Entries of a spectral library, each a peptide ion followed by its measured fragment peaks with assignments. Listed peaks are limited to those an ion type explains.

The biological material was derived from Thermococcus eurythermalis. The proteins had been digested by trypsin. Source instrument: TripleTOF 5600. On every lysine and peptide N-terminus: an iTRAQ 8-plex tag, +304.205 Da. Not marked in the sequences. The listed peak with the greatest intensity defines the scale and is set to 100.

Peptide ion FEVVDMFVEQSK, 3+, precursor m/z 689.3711
538.348(61) [y2],581.332(90) [b2],666.411(33) [y3],680.393(55) [b3],779.460(38) [b4],
894.473(66) [b5],894.514(100) [y5],1025.546(65) [b6],1172.586(58) [b7]
P(correct): 99%

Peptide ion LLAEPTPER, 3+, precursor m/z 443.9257
102.054(6) [imm E],112.088(4) [imm R-NH3],158.090(12) [y1-NH3],175.118(43) [y1],201.085(7) [AE internal],
227.104(13) [EP internal],384.188(21) [y3-NH3],390.299(11) [a1],401.215(40) [y3],418.293(100) [b1],
485.233(5) [y4-NH3],502.263(12) [y4],503.379(7) [a2],531.377(45) [b2],581.310(13) [y5-H2O],
599.315(49) [y5],602.420(14) [b3],710.360(7) [y6-H2O],728.363(4) [y6]
P(correct): 99%

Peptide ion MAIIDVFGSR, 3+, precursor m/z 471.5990
175.117(43) [y1],245.119(26) [y2-NH3],302.145(19) [y3-NH3],305.211(38) [tag ion],319.171(32) [y3],
436.247(100) [b1],449.216(19) [y4-NH3],466.249(38) [y4],479.300(24) [a2],507.283(78) [b2],
565.319(39) [y5],620.367(28) [b3],848.483(28) [b5]
P(correct): 99%

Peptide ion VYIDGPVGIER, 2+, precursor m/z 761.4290
136.075(2) [imm Y],175.119(10) [y1],287.137(3) [y2-NH3],304.159(2) [y2],376.281(7) [a1],
404.277(40) [b1],474.264(3) [y4],539.341(2) [a2],567.339(15) [b2],670.388(3) [y6],
680.427(7) [b3],710.385(3) [y7-NH3],727.406(89) [y7],795.449(18) [b4],842.436(10) [y8],
852.479(4) [b5],955.533(8) [y9],1048.612(2) [b7],1105.618(4) [b8],1118.595(38) [y10],
1218.713(2) [b9],1521.850(100) [precursor]
P(correct): 99%